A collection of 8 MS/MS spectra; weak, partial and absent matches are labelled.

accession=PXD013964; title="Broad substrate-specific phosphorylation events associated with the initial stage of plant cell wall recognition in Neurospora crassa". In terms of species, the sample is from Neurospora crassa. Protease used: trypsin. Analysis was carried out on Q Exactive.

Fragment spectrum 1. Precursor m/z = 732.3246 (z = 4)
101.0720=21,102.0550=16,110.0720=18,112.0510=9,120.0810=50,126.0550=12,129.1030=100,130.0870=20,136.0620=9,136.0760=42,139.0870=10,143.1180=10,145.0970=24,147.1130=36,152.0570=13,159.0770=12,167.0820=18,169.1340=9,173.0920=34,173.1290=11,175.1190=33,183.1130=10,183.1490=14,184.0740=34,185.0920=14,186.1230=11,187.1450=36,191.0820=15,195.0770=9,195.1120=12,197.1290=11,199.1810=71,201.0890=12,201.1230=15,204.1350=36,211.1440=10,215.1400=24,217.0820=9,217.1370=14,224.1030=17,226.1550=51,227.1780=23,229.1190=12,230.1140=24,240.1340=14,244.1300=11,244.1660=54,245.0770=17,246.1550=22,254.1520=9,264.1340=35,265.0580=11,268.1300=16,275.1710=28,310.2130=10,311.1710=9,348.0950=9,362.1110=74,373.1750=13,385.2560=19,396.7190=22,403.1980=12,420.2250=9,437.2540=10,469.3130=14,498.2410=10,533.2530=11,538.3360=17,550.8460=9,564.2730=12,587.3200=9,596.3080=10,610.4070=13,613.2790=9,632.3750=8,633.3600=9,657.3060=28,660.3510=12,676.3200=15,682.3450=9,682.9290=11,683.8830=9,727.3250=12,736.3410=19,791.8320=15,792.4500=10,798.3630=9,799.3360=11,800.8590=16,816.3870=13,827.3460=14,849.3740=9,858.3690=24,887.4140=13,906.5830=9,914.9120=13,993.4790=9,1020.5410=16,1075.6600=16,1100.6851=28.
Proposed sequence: TAAEVADSAALLDEGTPEDRVS(ph)DEEAGK
Probability: 0.70
Next best: TAAEVADSAALLDEGT(ph)PEDRVSDEEAGK [0.25]
Too few site-determining ions to place the modification firmly.
Assigned peaks (top candidate): 147.1130 -> y1; 204.1350 -> y2; 275.1710 -> y3; 533.2530 -> y5; 173.0920 -> b2; 244.1300 -> b3; 373.1750 -> b4; 816.3870 -> b9; 887.4140 -> b10; 129.1030 -> y1-H2O; 130.0870 -> y1-NH3; 186.1230 -> y2-H2O; 657.3060 -> y12-H3PO4(2+); 736.3410 -> y14-H3PO4(2+); 800.8590 -> y15-H3PO4(2+); 858.3690 -> y16-H3PO4(2+); 914.9120 -> y17-H3PO4(2+); 727.3250 -> b8-H2O; 798.3630 -> b9-H2O; 145.0970 -> a2; 102.0550 -> immonium E

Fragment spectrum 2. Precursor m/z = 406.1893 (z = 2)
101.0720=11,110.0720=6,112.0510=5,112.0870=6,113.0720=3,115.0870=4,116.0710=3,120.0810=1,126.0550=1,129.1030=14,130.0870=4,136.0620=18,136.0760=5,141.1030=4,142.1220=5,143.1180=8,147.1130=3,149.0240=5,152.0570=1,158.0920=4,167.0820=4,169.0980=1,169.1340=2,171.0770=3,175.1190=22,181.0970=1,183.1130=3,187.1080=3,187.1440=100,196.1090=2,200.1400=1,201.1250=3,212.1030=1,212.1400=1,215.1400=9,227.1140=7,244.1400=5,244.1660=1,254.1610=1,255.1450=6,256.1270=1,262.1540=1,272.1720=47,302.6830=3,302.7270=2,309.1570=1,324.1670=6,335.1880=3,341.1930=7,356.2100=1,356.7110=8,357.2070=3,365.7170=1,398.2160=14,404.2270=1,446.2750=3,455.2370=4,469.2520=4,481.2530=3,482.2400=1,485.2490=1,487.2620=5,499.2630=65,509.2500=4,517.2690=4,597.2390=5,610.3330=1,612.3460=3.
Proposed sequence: TLTGS(ph)PR
Probability: 0.99
Formula: C30H55N10O14P
Precursor error: +0.4 ppm
Bonds covered: 3 of 6
Assigned peaks: 175.1190 -> y1; 272.1720 -> y2; 597.2390 -> y5; 215.1400 -> b2; 158.0920 -> y1-NH3; 254.1610 -> y2-H2O; 255.1450 -> y2-NH3; 341.1930 -> y3-H3PO4; 398.2160 -> y4-H3PO4; 499.2630 -> y5-H3PO4; 612.3460 -> y6-H3PO4; 187.1440 -> a2; 357.2070 -> precursor-H3PO4(2+); 112.0870 -> immonium R-NH3

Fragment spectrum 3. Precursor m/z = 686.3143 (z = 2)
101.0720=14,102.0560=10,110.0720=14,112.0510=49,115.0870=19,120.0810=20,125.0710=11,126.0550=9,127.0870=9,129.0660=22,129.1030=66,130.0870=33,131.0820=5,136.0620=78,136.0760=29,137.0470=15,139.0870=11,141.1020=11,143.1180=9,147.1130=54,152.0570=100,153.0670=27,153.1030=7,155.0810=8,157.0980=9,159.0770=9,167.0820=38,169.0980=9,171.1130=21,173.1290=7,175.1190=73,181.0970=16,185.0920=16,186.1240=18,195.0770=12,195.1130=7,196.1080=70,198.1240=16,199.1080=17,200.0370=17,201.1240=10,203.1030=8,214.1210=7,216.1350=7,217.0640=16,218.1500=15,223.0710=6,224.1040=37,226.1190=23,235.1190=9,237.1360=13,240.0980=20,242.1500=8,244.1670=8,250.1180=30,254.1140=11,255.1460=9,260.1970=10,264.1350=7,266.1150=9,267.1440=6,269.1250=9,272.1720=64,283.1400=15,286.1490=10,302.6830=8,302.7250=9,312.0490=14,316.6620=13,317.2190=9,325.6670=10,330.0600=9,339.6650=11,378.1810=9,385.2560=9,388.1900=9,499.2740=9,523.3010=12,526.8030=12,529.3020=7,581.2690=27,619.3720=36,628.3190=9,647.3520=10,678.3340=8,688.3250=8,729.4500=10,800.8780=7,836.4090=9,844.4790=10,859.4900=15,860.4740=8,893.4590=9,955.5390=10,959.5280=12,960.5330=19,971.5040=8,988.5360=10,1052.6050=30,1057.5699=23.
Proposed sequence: S(ph)M(ox)PTSGAVDLVAK
Probability: 0.90
Formula: C54H95N14O23PS
Precursor error: -0.9 ppm
Bonds covered: 6 of 12
Assigned peaks: 147.1130 -> y1; 218.1500 -> y2; 317.2190 -> y3; 859.4900 -> y9; 960.5330 -> y10; 529.3020 -> y11(2+); 129.1030 -> y1-H2O; 130.0870 -> y1-NH3; 201.1240 -> y2-NH3; 217.0640 -> b2-H3PO4

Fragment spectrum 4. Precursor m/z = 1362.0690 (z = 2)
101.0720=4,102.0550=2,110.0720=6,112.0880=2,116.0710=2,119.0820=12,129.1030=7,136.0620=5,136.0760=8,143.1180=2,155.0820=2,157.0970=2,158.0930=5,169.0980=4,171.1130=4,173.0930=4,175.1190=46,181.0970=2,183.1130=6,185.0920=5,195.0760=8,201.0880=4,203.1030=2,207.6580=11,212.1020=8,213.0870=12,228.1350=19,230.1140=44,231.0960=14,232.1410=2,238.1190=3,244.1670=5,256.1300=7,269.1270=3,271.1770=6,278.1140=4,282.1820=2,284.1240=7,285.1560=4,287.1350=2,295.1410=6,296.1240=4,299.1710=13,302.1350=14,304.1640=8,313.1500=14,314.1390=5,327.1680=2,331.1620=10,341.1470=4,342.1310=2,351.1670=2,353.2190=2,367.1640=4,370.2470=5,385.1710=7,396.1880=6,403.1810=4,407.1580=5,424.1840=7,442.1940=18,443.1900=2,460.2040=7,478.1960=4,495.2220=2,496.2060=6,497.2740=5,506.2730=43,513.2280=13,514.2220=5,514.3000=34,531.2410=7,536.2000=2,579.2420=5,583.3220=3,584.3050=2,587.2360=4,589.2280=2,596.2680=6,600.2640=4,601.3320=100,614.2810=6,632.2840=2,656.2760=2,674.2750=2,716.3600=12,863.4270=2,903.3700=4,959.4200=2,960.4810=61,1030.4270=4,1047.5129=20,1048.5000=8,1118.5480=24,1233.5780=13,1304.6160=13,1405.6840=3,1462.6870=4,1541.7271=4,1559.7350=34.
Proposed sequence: TQTEATSDS(ph)YPGTADASPFDSPLER
Probability: 0.70
Next best: TQTEATS(ph)DSYPGTADASPFDSPLER [0.25]
Too few site-determining ions to place the modification firmly.
Assigned peaks (top candidate): 175.1190 -> y1; 304.1640 -> y2; 514.3000 -> y4; 601.3320 -> y5; 716.3600 -> y6; 863.4270 -> y7; 960.4810 -> y8; 1047.5129 -> y9; 1118.5480 -> y10; 1233.5780 -> y11; 1304.6160 -> y12; 1462.6870 -> y14; 1559.7350 -> y15; 230.1140 -> b2; 331.1620 -> b3; 460.2040 -> b4; 531.2410 -> b5; 632.2840 -> b6; 158.0930 -> y1-NH3; 287.1350 -> y2-NH3; 497.2740 -> y4-NH3; 583.3220 -> y5-H2O; 584.3050 -> y5-NH3; 1541.7271 -> y15-H2O; 212.1020 -> b2-H2O; 213.0870 -> b2-NH3; 313.1500 -> b3-H2O; 314.1390 -> b3-NH3; 442.1940 -> b4-H2O; 513.2280 -> b5-H2O; 614.2810 -> b6-H2O; 903.3700 -> b9-H3PO4; 155.0820 -> int(PG); 157.0970 -> int(SP-CO); 173.0930 -> int(AT); 185.0920 -> int(SP); 201.0880 -> int(EA); 203.1030 -> int(TE-CO); 231.0960 -> int(TE); 238.1190 -> int(PGT-H2O); 256.1300 -> int(PGT); 284.1240 -> int(TEA-H2O); 302.1350 -> int(TEA); 327.1680 -> int(PGTA); 403.1810 -> int(TEAT); 101.0720 -> immonium Q; 102.0550 -> immonium E; 112.0880 -> immonium R-NH3; 136.0760 -> immonium Y

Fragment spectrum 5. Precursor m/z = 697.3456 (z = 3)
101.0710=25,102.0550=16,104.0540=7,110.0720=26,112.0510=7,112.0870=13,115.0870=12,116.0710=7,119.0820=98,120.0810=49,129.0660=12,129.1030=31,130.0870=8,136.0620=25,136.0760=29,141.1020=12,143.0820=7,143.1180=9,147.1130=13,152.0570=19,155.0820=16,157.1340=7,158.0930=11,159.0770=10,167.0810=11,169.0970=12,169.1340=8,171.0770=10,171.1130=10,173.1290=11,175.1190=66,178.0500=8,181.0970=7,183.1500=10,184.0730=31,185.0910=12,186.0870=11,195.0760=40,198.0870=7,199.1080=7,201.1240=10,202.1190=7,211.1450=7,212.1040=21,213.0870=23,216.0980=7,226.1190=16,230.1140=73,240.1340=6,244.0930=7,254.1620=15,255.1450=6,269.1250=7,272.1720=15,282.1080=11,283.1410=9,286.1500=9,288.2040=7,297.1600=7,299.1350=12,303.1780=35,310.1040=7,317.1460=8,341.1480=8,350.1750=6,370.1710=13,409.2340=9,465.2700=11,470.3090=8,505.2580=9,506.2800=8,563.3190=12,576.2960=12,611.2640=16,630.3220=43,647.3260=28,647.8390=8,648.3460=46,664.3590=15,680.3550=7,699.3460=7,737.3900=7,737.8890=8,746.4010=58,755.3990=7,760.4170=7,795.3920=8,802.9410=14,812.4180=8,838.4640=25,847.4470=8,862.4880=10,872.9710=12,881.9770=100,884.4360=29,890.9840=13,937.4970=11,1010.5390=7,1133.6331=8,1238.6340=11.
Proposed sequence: TQSAIPRPLSEIS(ph)PTEQR
Probability: 0.95
Formula: C85H145N26O33P
Precursor error: -2.6 ppm
Bonds covered: 6 of 17
Assigned peaks: 175.1190 -> y1; 303.1780 -> y2; 630.3220 -> y5; 795.3920 -> y13(2+); 230.1140 -> b2; 317.1460 -> b3; 158.0930 -> y1-NH3; 286.1500 -> y2-NH3; 699.3460 -> y6-H3PO4; 350.1750 -> y6-H3PO4(2+); 1238.6340 -> y11-H3PO4; 746.4010 -> y13-H3PO4(2+); 802.9410 -> y14-H3PO4(2+); 838.4640 -> y15-H3PO4(2+); 881.9770 -> y16-H3PO4(2+); 212.1040 -> b2-H2O; 213.0870 -> b2-NH3; 299.1350 -> b3-H2O; 370.1710 -> b4-H2O; 737.3900 -> b7-NH3; 202.1190 -> a2; 101.0710 -> immonium Q; 102.0550 -> immonium E; 112.0870 -> immonium R-NH3

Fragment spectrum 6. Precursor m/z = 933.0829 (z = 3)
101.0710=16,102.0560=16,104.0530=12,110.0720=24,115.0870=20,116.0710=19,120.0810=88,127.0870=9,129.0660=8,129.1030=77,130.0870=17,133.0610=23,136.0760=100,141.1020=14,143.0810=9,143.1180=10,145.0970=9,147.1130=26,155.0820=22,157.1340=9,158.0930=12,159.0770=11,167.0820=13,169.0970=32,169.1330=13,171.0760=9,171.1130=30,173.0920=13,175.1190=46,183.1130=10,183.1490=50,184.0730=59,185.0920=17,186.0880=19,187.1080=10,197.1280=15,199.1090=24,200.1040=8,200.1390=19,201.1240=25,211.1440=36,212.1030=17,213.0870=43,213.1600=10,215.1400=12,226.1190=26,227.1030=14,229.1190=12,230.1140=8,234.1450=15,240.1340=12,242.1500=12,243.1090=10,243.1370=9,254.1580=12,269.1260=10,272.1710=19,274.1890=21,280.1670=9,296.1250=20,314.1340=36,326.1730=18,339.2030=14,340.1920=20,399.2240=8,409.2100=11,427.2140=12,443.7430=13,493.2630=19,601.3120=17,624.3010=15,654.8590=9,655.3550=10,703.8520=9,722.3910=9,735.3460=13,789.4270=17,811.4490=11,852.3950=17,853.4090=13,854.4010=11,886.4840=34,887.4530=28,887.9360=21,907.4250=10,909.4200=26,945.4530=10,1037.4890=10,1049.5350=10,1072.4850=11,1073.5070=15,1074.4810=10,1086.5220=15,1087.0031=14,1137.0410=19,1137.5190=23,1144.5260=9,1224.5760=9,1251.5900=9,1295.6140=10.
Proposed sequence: TPDLTVS(ph)DDERFEYYPPAFAEVR
Probability: 0.75
Next best: TPDLT(ph)VSDDERFEYYPPAFAEVR [0.10]
Too few site-determining ions to place the modification firmly.
Assigned peaks (top candidate): 175.1190 -> y1; 274.1890 -> y2; 789.4270 -> y7; 886.4840 -> y8; 443.7430 -> y8(2+); 1049.5350 -> y9; 199.1090 -> b2; 314.1340 -> b3; 427.2140 -> b4; 158.0930 -> y1-NH3; 1086.5220 -> y18-H3PO4(2+); 1137.0410 -> y19-H3PO4(2+); 296.1250 -> b3-H2O; 409.2100 -> b4-H2O; 171.1130 -> a2; 399.2240 -> a4; 326.1730 -> int(PDL); 102.0560 -> immonium E; 120.0810 -> immonium F; 136.0760 -> immonium Y

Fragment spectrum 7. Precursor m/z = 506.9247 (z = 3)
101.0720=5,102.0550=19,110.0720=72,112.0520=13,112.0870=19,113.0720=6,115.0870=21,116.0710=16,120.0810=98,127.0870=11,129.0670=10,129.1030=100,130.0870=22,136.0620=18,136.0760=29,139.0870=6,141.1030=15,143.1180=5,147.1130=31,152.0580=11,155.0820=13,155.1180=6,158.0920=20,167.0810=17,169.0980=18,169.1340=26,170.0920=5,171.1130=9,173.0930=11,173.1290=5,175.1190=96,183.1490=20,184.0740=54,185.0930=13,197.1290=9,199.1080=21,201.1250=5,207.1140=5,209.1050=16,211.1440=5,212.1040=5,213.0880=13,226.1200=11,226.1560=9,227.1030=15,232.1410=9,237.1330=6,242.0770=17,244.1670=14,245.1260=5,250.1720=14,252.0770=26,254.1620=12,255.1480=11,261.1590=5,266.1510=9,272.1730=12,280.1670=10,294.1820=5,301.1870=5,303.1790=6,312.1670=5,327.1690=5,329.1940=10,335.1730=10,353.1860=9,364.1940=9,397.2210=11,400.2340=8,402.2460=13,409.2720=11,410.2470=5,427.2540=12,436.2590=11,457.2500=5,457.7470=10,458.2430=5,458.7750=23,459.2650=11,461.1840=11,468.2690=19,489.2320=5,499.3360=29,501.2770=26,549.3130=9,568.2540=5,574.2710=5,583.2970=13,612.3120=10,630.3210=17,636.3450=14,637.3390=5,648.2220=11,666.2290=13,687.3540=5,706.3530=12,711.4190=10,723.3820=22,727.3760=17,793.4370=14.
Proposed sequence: LPS(ph)LTSIPETAGPR
Probability: 0.65
Next best: LPSLTS(ph)IPETAGPR [0.25]; LPSLT(ph)SIPETAGPR [0.10]
Too few site-determining ions to place the modification firmly.
Assigned peaks (top candidate): 175.1190 -> y1; 272.1730 -> y2; 329.1940 -> y3; 400.2340 -> y4; 501.2770 -> y5; 630.3210 -> y6; 727.3760 -> y7; 364.1940 -> y7(2+); 211.1440 -> b2; 158.0920 -> y1-NH3; 254.1620 -> y2-H2O; 255.1480 -> y2-NH3; 312.1670 -> y3-NH3; 612.3120 -> y6-H2O; 280.1670 -> b3-H3PO4; 574.2710 -> b5-H2O; 183.1490 -> a2; 102.0550 -> immonium E; 112.0870 -> immonium R-NH3

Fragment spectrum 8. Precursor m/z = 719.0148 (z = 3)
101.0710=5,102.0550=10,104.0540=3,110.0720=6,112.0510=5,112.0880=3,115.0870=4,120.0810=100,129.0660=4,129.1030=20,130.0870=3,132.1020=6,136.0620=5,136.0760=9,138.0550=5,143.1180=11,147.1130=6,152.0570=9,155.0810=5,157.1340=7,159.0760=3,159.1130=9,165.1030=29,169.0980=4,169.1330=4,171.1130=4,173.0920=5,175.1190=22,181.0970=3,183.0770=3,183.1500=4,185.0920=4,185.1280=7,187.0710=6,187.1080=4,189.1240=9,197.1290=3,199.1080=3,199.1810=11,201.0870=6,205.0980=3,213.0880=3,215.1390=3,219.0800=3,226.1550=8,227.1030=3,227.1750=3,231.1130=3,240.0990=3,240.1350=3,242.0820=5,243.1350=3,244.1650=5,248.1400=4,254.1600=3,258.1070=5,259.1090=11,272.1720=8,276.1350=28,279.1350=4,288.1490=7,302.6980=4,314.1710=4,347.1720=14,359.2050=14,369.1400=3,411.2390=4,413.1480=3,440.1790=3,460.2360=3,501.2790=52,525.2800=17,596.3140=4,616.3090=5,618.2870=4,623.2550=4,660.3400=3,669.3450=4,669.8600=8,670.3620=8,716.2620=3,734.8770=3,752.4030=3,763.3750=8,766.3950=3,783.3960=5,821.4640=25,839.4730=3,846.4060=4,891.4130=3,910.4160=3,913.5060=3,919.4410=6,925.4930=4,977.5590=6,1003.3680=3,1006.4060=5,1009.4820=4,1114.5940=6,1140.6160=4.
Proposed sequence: FQALEAEGAYGVPKAPS(ph)PSR
Probability: 0.98
Formula: C93H144N25O32P
Precursor error: +3.7 ppm
Bonds covered: 8 of 19
Assigned peaks: 175.1190 -> y1; 359.2050 -> y3; 623.2550 -> y5; 919.4410 -> y8; 276.1350 -> b2; 347.1720 -> b3; 660.3400 -> b6; 846.4060 -> b8; 525.2800 -> y5-H3PO4; 596.3140 -> y6-H3PO4; 821.4640 -> y8-H3PO4; 411.2390 -> y8-H3PO4(2+); 977.5590 -> y10-H3PO4; 1140.6160 -> y11-H3PO4; 734.8770 -> y15-H3PO4(2+); 259.1090 -> b2-NH3; 248.1400 -> a2; 240.0990 -> int(AEG-H2O); 258.1070 -> int(AEG); 314.1710 -> int(ALE); 101.0710 -> immonium Q; 102.0550 -> immonium E; 112.0880 -> immonium R-NH3; 120.0810 -> immonium F; 136.0760 -> immonium Y